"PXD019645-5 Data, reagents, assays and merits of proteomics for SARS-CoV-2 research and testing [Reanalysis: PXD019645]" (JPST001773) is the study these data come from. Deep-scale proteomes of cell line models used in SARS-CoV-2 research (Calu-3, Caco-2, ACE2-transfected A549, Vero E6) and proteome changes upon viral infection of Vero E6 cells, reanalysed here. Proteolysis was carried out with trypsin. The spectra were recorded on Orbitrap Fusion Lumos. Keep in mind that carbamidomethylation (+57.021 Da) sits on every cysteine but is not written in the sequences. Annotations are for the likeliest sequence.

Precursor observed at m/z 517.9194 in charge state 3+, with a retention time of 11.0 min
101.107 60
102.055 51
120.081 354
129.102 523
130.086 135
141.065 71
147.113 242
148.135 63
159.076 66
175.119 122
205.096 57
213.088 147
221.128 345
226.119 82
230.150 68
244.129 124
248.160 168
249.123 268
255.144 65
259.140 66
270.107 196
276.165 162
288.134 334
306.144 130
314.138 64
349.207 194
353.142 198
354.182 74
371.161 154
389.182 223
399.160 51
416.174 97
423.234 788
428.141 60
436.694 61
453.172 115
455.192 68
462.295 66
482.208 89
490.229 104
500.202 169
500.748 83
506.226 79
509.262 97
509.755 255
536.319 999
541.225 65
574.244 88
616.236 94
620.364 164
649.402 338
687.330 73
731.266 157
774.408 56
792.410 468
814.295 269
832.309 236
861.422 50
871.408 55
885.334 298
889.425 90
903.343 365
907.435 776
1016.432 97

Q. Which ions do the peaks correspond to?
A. 175.12 y1 +R | 276.17 y2 +T | 423.23 y3 +F | 536.32 y4 +L | 649.40 y5 +I | 453.17 b4 | 616.24 b5 +Y | 731.27 b6 +D | 832.31 b7 +T | 903.34 b8 +A | 1016.43 b9 +I | 259.14 y2-NH3 | 814.30 b7-H2O | 885.33 b8-H2O | 159.08 a2 | 102.06 Imm-E | 120.08 Imm-F

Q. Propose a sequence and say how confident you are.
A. DAEHYDTAILFTR
Certainty: 99%

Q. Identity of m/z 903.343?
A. The signal at m/z 903.343 is annotated b8: the first 8 residues (DAEHYDTA), charge 1+.

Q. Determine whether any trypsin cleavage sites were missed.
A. None.

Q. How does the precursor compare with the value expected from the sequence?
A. m/z (calc) = 517.9195; error = -0.1 ppm.